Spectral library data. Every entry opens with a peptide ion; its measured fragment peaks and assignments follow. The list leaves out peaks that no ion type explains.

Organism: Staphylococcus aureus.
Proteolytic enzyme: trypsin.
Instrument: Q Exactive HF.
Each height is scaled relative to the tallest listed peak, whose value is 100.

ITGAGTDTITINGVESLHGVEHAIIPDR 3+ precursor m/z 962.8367
215.139:37 "b2"
230.114:17 "int(TGA)"
254.150:44 "b3-18"
272.160:14 "b3"
287.135:14 "int(TGAG)"
326.171:13 "int(IPD)"
370.172:27 "y3-17"
387.199:100 "y3"
500.283:44 "y4"
598.284:13 "b7-18"
613.369:16 "y5"
622.331:18 "y11(2+)"
684.406:25 "y6"
699.330:16 "b8-18"
821.462:45 "y7"
864.955:19 "y16(2+)"
921.977:31 "y17(2+)"
950.506:39 "y8"
978.520:23 "y18(2+)"
1029.043:38 "y19(2+)"
1029.544:54 "y19(2+)+i"
1049.575:16 "y9"
1085.586:13 "y20(2+)"
1106.596:99 "y10"
1136.107:13 "y21(2+)"
1243.655:78 "y11"
1356.743:19 "y12"
1443.772:36 "y13"
1572.815:36 "y14"
1671.881:17 "y15"
1728.904:15 "y16"
1842.946:22 "y17"
How sure: very strong, 99%

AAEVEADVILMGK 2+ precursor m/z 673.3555
102.055:67 "immonium E"
115.087:66 "a2"
129.103:80 "y1-18"
130.086:39 "y1-17"
143.082:100 "b2"
147.113:92 "y1"
204.135:43 "y2"
272.124:56 "b3"
335.175:40 "y3"
371.192:22 "b4"
448.259:40 "y4"
561.343:16 "y5"
846.478:18 "y8"
How sure: very strong, 99%

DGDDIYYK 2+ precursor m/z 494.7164
84.081:44 "immonium K-17"
86.097:94 "immonium L/I"
88.040:48 "a1"
129.103:47 "y1-18"
130.087:39 "y1-17"
136.076:100 "immonium Y"
145.061:36 "a2"
147.113:65 "y1"
173.056:32 "b2"
201.124:13 "int(DI-28)"
229.119:9 "int(DI)"
249.160:5 "int(IY-28)"
270.072:5 "b3-18"
277.155:5 "int(IY)"
288.083:17 "b3"
292.165:5 "y2-18"
310.176:41 "y2"
344.145:10 "int(DDI)"
392.182:5 "int(DIY)"
403.110:6 "b4"
473.240:21 "y3"
586.325:5 "y4"
701.351:5 "y5"
How sure: very strong, 99%

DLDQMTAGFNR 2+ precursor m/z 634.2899
88.040:8 "a1"
101.071:10 "immonium Q"
120.081:25 "immonium F"
155.081:6 "int(TA-18)"
158.092:5 "y1-17"
173.092:19 "int(TA)"
175.119:20 "y1"
201.124:100 "a2"
229.119:36 "b2"
244.093:26 "int(DQ)"
272.138:9 "y2-17"
289.162:7 "y2"
344.146:11 "b3"
476.228:4 "y4-17"
493.252:26 "y4"
564.289:28 "y5"
665.337:47 "y6"
796.377:31 "y7"
907.409:9 "y8-17"
924.436:10 "y8"
1039.460:10 "y9"
How sure: very strong, 99%

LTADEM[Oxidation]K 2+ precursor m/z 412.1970
74.061:5 "immonium T"
84.045:4 "immonium E-18"
84.081:39 "immonium K-17"
86.097:100 "immonium L/I"
102.056:4 "immonium E"
129.103:24 "y1-18"
130.087:11 "y1-17"
147.113:14 "y1"
187.144:23 "a2"
197.129:5 "b2-18"
215.139:8 "b2"
230.150:10 "y2-64"
288.119:3 "int(TAD)"
294.148:10 "y2"
316.115:6 "int(ADE)"
359.193:4 "y3-64"
405.181:4 "y3-18"
417.162:2 "int(TADE)"
423.191:2 "y3"
474.220:4 "y4-64"
538.219:4 "y4"
545.257:15 "y5-64"
609.255:8 "y5"
646.305:7 "y6-64"
How sure: very strong, 99%